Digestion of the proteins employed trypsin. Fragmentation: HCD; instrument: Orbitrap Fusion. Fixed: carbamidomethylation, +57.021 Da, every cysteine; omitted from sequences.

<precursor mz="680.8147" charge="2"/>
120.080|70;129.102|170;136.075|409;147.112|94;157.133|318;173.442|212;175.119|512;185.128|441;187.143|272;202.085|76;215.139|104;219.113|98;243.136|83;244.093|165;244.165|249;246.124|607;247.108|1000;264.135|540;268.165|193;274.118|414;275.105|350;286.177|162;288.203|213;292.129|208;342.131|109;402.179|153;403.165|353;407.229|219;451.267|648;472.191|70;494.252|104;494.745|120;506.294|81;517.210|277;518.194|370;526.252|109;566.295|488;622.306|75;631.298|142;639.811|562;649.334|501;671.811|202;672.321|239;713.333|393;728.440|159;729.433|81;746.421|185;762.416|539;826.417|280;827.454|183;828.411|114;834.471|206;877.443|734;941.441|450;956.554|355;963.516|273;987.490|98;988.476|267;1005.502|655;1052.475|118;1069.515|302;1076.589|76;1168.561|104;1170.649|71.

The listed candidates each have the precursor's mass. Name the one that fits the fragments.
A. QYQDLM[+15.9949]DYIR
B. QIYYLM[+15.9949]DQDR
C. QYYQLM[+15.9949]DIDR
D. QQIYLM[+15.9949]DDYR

(A)

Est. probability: 0.99
Marked peaks: 877.44 y7-CH4SO+; 1005.50 y8-CH4SO+; 451.27 y3+; 264.14 a2+; 762.42 y6-CH4SO+; 175.12 y1+; 649.33 y5-CH4SO+; 566.30 y4+; 941.44 y7+; 274.12 b2-H2O+; 136.08 imm(Y); 713.33 y5+; 518.19 b4-NH3+; 403.17 b3-NH3+; 275.11 b2-NH3+; 1069.52 y8+; 826.42 y6+; 517.21 b4-H2O+; 288.20 y2+; 292.13 b2+; 671.81 parent-H2O++; 402.18 b3-H2O+; 1052.48 y8-NH3+; 526.25 y8-H2O++; 1168.56 y9-CH4SO+
Apparently also in the isolation window: IATIEGSAIVYPK (2+, m/z 681.39): 147.11 y1+; 185.13 b2+; 244.17 y2+; 286.18 b3+; 407.23 y3+; 834.47 y8+; 963.52 y9+